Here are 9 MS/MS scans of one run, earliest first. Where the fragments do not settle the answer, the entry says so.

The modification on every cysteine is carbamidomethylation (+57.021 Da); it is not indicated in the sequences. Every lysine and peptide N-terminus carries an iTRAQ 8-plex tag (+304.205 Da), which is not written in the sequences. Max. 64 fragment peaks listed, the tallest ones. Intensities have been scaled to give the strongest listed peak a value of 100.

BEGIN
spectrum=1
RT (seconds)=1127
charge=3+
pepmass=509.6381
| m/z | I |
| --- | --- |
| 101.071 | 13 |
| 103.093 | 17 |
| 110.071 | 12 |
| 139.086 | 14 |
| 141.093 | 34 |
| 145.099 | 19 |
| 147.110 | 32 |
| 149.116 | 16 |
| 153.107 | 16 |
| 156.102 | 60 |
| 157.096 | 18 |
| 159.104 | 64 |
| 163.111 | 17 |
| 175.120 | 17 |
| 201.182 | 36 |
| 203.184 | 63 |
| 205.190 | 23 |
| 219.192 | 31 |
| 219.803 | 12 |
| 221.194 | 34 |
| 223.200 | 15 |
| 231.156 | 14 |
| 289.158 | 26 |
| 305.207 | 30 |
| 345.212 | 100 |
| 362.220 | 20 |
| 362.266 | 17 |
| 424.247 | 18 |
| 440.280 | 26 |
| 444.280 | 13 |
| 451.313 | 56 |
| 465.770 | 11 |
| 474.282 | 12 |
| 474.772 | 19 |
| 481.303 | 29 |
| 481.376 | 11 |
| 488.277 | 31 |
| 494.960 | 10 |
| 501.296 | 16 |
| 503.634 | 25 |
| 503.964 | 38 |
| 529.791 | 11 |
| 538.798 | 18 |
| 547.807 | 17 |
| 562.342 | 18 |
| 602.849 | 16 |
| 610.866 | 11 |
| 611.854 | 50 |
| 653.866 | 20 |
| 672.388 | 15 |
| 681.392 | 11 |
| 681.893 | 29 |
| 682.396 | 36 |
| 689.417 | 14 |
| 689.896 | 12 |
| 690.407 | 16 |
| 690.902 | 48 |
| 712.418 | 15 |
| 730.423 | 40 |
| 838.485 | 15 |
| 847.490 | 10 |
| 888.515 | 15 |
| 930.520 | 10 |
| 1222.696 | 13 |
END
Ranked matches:
- RLDTGTQK (highly likely)
Monoisotopic mass: 1525.9038 Da
Measured neutral mass: 1525.892 Da
Order not fixed by the main ion series: L2-D3, T4-G5
Assigned peaks: y1 at 451.313, y5 at 838.485, b1++ at 231.156, b3 at 689.417, b3++ at 345.212, b5 at 847.490, b5++ at 424.247, b6++ at 474.772, b7++ at 538.798, y2-NH3 at 562.342, b3-NH3 at 672.388, b6-H2O at 930.520, b7-H2O++ at 529.791, precursor-H2O+++ at 503.634, precursor-NH3+++ at 503.964, imm Q at 101.071, tag ion at 305.207

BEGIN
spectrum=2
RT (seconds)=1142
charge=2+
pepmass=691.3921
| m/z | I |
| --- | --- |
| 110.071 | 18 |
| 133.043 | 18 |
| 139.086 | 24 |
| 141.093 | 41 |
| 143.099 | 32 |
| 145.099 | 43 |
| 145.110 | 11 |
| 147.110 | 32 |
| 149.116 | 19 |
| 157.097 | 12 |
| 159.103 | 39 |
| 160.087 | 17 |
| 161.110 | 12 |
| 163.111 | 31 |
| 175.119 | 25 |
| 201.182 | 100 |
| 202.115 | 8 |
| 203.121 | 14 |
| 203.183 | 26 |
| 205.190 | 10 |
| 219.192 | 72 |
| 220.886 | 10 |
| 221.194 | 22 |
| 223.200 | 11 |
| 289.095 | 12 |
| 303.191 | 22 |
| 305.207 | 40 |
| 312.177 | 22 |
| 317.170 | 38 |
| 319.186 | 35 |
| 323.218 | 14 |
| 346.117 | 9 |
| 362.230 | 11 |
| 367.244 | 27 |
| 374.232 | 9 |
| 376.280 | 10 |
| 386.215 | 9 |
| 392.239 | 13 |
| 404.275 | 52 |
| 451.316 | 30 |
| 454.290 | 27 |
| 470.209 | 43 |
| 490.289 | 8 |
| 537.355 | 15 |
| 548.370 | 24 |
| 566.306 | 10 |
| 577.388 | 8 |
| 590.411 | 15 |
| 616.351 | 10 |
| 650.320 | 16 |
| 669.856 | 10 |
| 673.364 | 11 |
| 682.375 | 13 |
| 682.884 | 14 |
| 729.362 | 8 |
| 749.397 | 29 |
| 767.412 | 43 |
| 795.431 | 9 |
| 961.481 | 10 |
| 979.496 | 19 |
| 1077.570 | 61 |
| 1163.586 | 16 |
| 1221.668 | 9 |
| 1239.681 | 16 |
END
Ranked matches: unassigned
Measured neutral mass: 1380.770 Da

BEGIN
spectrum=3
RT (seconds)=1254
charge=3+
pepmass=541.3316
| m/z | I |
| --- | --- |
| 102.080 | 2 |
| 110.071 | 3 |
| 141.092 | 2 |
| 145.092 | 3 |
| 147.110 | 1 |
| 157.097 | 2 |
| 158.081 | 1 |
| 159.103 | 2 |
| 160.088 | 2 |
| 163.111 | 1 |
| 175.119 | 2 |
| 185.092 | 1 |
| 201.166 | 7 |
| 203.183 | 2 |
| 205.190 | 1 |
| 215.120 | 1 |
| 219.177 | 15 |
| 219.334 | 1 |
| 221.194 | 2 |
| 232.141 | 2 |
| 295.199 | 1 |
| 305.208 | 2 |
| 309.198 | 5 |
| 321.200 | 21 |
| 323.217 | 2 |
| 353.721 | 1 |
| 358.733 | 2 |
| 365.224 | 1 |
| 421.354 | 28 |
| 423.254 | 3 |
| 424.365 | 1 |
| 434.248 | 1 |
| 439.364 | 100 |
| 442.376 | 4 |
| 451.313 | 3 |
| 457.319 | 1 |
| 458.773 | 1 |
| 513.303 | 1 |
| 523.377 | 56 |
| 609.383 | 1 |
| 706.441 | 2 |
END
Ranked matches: no reliable match
Measured neutral mass: 1620.973 Da

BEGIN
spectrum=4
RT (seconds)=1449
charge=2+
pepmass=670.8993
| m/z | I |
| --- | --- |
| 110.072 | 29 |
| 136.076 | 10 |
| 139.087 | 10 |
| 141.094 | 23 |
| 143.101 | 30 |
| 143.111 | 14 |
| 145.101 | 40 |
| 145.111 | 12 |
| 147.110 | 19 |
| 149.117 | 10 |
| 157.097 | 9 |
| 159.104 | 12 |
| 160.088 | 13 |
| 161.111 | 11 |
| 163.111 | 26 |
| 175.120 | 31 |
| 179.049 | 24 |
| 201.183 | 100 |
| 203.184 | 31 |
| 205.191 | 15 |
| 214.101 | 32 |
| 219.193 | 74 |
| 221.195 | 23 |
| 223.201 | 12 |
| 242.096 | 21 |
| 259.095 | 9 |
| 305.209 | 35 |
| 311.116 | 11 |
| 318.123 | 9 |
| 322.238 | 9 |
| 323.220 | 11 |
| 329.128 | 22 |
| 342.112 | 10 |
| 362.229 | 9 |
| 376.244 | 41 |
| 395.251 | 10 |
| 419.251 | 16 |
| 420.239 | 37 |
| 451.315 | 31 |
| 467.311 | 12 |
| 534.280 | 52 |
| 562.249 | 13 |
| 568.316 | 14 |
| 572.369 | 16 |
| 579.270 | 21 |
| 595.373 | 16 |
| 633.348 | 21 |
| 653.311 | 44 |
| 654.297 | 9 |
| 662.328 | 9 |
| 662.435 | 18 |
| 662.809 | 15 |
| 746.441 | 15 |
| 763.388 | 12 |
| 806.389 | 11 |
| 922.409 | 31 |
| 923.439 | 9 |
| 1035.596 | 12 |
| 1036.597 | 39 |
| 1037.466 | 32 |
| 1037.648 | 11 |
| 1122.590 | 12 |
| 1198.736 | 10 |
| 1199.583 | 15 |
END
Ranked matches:
- NDVISGK (about even)
Measured neutral mass: 1339.784 Da
Assigned peaks: y1 at 451.315, y3 at 595.373, b1 at 419.251, b2 at 534.280, b3 at 633.348, b4 at 746.441, y5-H2O++ at 395.251, tag ion at 305.209

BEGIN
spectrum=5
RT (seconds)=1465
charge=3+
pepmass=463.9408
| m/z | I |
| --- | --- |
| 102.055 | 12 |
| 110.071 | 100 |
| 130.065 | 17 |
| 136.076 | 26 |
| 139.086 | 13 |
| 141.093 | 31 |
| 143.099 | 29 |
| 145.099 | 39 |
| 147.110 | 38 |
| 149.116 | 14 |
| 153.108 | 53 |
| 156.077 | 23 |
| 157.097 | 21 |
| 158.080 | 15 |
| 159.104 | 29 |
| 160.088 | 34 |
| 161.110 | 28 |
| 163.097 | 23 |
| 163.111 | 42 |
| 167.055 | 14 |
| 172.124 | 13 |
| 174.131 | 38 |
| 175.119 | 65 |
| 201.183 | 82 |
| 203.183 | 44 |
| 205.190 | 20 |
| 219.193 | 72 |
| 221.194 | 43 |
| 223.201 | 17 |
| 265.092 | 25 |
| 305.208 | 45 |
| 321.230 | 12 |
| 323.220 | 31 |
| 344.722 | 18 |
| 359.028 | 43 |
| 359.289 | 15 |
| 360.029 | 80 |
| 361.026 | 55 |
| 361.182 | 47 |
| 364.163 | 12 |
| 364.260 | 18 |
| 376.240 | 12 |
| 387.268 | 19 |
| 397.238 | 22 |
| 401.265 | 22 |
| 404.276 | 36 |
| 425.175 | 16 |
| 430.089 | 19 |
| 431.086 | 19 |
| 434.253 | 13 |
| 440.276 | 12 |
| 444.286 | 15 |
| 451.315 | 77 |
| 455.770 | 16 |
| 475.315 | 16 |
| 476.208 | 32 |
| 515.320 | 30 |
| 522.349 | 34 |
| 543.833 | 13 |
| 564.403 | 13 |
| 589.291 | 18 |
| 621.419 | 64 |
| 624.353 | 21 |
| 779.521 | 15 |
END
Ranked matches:
- RVQIIN(deam)GER (more likely than not)
Measured neutral mass: 1388.801 Da
Assigned peaks: y1 at 175.119, y3 at 361.182, y4 at 476.208, y5 at 589.291, b3++ at 344.722, b4++ at 401.265, b6++ at 515.320, b7++ at 543.833, imm E at 102.055

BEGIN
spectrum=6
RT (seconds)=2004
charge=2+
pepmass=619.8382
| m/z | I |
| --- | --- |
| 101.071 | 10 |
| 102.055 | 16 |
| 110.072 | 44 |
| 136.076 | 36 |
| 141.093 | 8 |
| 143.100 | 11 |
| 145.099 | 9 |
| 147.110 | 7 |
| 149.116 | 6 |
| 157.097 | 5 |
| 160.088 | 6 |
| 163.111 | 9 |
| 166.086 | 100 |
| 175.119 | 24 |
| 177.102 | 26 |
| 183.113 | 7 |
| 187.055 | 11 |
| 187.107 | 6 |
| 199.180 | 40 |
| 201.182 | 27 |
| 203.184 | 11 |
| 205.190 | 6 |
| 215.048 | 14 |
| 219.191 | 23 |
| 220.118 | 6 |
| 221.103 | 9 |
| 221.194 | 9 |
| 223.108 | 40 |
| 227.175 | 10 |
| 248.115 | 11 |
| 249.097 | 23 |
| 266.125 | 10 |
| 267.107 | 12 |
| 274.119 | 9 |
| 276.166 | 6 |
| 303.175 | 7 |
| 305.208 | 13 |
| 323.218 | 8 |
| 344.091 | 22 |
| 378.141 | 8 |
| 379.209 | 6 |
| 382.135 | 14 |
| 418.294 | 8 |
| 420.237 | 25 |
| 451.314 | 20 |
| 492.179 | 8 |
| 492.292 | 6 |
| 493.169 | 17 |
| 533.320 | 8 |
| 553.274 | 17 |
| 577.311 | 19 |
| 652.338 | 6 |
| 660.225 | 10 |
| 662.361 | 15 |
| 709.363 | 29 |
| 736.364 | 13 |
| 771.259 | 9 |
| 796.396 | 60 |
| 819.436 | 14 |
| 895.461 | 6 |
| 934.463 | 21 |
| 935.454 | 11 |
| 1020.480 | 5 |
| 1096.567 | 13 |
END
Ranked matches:
- DLEPTFGR (about even)
Measured neutral mass: 1237.662 Da
Assigned peaks: y1 at 175.119, y3 at 379.209, y5 at 577.311, y7 at 819.436, b1 at 420.237, b2 at 533.320, b3 at 662.361, imm E at 102.055

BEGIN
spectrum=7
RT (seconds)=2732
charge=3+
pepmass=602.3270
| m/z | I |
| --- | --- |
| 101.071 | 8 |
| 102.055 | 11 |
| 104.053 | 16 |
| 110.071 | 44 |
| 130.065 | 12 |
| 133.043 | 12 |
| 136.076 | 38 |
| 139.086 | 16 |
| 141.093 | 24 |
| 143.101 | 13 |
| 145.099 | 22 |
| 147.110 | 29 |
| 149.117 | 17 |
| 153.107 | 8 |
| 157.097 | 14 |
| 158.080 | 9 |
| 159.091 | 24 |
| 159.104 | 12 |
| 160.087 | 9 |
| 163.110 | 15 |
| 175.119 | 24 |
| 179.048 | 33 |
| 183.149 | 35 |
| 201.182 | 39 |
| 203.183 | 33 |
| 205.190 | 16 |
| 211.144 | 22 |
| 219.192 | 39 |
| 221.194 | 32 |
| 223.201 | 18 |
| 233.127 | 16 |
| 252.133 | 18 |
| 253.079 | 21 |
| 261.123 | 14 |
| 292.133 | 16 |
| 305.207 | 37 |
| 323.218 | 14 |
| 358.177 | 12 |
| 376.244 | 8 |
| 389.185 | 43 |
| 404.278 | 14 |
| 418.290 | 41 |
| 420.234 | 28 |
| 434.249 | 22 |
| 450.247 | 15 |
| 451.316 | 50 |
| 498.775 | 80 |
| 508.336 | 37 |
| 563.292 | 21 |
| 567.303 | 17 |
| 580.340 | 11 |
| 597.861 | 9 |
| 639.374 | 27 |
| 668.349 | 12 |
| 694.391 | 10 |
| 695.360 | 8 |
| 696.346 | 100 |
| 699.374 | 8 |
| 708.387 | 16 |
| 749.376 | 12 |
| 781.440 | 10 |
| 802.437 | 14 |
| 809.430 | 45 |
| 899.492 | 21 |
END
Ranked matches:
- DFEIPPYMGK (almost certain)
Monoisotopic mass: 1803.9691 Da
Measured neutral mass: 1803.959 Da
Order not fixed by the main ion series: none
Assigned peaks: y1 at 451.316, y2 at 508.336, y3 at 639.374, y4 at 802.437, y5 at 899.492, y5++ at 450.247, y6++ at 498.775, b1 at 420.234, b2 at 567.303, b3 at 696.346, b4 at 809.430, a3 at 668.349, imm E at 102.055, imm M at 104.053, imm Y at 136.076

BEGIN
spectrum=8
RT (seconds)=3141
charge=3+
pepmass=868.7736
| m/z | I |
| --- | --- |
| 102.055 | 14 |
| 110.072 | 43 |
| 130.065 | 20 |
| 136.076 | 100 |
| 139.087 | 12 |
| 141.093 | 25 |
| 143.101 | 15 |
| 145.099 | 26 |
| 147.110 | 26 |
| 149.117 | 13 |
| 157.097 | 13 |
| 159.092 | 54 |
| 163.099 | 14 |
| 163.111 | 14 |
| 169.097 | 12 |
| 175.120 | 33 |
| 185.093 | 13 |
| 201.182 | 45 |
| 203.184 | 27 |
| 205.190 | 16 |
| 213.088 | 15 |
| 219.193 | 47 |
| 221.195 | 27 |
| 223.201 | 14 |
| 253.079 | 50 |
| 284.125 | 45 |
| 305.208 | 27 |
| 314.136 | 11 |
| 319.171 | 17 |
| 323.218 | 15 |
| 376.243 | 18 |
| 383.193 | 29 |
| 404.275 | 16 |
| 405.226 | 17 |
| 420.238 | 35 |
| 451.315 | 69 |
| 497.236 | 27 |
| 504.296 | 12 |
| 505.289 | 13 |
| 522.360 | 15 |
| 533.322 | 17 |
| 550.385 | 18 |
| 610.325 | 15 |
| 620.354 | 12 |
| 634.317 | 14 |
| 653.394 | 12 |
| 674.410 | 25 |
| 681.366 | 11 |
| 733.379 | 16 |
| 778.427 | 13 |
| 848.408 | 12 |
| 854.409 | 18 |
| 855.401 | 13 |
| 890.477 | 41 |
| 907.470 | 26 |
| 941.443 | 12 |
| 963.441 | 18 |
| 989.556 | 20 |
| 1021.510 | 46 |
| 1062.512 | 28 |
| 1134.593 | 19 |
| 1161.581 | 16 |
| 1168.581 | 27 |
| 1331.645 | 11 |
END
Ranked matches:
- DISSAENITETM(ox)VSEGLVMVR via the M+3 peak (almost certain)
Monoisotopic mass: 2600.2980 Da
Measured neutral mass: 2603.299 Da (M+3 peak)
Order not fixed by the main ion series: S4-A5, T9-M12, S14-E15, G16-L17, M19-V20
Assigned peaks: y1 at 175.120, y3 at 405.226, y4 at 504.296, y6 at 674.410, y8 at 890.477, y9 at 989.556, b1 at 420.238, b2 at 533.322, b3 at 620.354, b5 at 778.427, b6 at 907.470, b7 at 1021.510, b8 at 1134.593, imm E at 102.055

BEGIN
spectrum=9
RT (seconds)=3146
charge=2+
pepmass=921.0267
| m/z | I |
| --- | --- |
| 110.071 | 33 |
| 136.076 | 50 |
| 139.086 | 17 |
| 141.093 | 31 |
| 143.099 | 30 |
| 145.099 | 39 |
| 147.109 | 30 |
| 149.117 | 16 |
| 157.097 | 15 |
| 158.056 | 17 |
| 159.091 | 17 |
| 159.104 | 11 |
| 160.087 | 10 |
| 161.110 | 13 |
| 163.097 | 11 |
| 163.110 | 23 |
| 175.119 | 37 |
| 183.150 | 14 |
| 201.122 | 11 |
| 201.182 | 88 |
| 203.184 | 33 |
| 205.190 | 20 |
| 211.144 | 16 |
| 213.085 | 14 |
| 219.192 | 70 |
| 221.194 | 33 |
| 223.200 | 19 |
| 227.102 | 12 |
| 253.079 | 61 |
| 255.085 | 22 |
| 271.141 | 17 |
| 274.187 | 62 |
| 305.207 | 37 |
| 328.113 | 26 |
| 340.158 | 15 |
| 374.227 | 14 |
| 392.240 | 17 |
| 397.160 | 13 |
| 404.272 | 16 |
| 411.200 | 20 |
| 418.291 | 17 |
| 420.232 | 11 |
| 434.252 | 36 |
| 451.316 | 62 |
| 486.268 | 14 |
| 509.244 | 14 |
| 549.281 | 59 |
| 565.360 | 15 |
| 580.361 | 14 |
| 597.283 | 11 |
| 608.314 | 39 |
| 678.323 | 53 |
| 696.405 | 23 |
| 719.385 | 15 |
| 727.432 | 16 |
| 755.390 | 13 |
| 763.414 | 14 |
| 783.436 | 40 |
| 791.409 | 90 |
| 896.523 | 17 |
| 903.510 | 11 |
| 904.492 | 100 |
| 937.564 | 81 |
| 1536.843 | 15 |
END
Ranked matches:
- EDELIPLFEK (almost certain)
Monoisotopic mass: 1840.0443 Da
Measured neutral mass: 1840.039 Da
Order not fixed by the main ion series: P6-L7
Assigned peaks: y1 at 451.316, y2 at 580.361, y3 at 727.432, y5 at 937.564, b1 at 434.252, b2 at 549.281, b3 at 678.323, b4 at 791.409, b5 at 904.492, a4 at 763.414

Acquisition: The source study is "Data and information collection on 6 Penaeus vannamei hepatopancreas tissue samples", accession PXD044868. Species: Penaeus vannamei. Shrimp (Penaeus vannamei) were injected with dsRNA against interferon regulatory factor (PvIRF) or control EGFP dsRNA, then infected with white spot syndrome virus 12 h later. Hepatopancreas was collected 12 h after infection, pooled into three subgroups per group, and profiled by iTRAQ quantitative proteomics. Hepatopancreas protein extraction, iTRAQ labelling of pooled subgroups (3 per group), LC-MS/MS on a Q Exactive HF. Sample conditions: material: hepatopancreas; treatment: white spot syndrome virus infection; time: 12 h post infection. Proteins were subjected to digestion with trypsin. Acquired on Q Exactive HF.